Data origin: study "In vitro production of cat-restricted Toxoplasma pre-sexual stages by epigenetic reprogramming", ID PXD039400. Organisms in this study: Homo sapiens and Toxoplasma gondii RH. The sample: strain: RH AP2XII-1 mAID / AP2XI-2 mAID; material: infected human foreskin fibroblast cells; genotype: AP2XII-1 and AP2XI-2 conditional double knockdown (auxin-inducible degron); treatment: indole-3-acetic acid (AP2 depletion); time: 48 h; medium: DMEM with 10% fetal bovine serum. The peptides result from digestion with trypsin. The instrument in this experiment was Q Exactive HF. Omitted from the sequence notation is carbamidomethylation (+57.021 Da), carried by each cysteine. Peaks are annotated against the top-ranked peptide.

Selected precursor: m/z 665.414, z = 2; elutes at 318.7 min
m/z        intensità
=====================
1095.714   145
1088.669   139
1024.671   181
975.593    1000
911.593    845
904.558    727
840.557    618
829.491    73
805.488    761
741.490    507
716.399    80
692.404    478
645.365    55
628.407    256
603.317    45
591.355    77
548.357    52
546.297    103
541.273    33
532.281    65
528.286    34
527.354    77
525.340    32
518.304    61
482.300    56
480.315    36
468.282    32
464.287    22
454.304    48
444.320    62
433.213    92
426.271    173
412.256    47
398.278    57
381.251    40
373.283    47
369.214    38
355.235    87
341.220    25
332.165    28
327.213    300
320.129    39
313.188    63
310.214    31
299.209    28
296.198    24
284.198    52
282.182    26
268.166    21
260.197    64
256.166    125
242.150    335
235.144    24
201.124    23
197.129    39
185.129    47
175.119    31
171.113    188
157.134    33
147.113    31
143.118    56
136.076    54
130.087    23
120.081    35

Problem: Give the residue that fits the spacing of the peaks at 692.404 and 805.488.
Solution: Between the peaks lies a gap of 113.084, matching leucine or isoleucine (L/I), for which the residue mass is 113.084.

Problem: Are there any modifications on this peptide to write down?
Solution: Yes. What should be reported: oxidation on M9.

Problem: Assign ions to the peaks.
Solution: y1 (147.11), y2 (260.20), y3 (373.28), y4 (444.32), y5 (591.36), y6 (692.40), y7 (805.49), y8 (904.56), y9 (975.59), y10 (1088.67), b2 (171.11), b3 (242.15), b4 (355.24), b5 (426.27), b6 (525.34), y1-NH3 (130.09), y5-CH4SO (527.35), y6-CH4SO (628.41), y7-CH4SO (741.49), y8-CH4SO (840.56), y9-CH4SO (911.59), y11-CH4SO (1095.71), a2 (143.12), a5 (398.28), AL-CO internal (157.13), AL internal (185.13), AAL internal (256.17), LAV internal (284.20), TM[+15.9949]A internal (320.13), M[+15.9949]AL internal (332.17), LTM[+15.9949]A internal (433.21)

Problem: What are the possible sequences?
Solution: VAALAVLTM[+15.9949]ALLK
Confidence: 0.99
Lower-ranked matches: none found

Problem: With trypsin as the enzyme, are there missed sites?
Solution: Count: 0.

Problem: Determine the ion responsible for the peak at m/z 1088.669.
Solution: The ion y10 gives the peak at m/z 1088.669; it corresponds to the last 10 residues (LAVLTMALLK), charge 1+.

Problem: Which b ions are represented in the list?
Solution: b2, b3, b4, b5 and b6.

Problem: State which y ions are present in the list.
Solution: y1, y2, y3, y4, y5, y6, y7, y8, y9 and y10.